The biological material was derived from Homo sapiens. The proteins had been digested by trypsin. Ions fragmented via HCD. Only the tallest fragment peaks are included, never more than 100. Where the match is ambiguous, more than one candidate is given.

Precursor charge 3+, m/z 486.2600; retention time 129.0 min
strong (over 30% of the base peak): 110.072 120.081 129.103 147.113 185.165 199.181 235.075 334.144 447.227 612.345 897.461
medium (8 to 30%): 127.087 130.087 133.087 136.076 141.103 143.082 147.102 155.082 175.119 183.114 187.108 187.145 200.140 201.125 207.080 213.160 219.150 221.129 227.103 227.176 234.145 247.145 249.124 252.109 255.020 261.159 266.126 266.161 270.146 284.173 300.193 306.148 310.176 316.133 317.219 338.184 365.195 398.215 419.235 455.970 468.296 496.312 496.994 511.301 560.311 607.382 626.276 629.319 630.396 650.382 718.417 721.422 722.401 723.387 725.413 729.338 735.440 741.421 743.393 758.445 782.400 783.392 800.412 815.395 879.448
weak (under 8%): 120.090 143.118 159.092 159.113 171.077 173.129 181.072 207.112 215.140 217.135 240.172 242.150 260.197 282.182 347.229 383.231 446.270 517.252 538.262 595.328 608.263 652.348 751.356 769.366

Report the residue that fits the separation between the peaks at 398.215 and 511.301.
The spacing of 113.086 matches leucine or isoleucine (L/I), whose residue mass is 113.084.

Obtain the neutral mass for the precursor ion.
1455.758 Da, where the mass equals 3 times (m/z − 1.00728).

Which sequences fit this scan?
1. M(ox)SVIIPGMTLNHK: 99%

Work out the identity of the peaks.
110.072 immonium H
129.103 y1-H2O
130.087 y1-NH3
147.113 y1
171.077 b2-CH4SO
207.080 a2
235.075 b2
266.161 y2-H2O
270.146 b3-CH4SO
282.182 int SVI-H2O
284.173 y2
300.193 int SVI
306.148 a3
316.133 b3-H2O
334.144 b3
365.195 int LNH
383.231 b4-CH4SO
398.215 y3
419.235 a4
447.227 b4
496.312 b5-CH4SO
511.301 y4
560.311 b5
595.328 y5-NH3
612.345 y5
743.393 y6
782.400 y7-H2O
783.392 y7-NH3
800.412 y7
879.448 y8-H2O
897.461 y8

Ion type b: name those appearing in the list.
b2, b3, b4 and b5.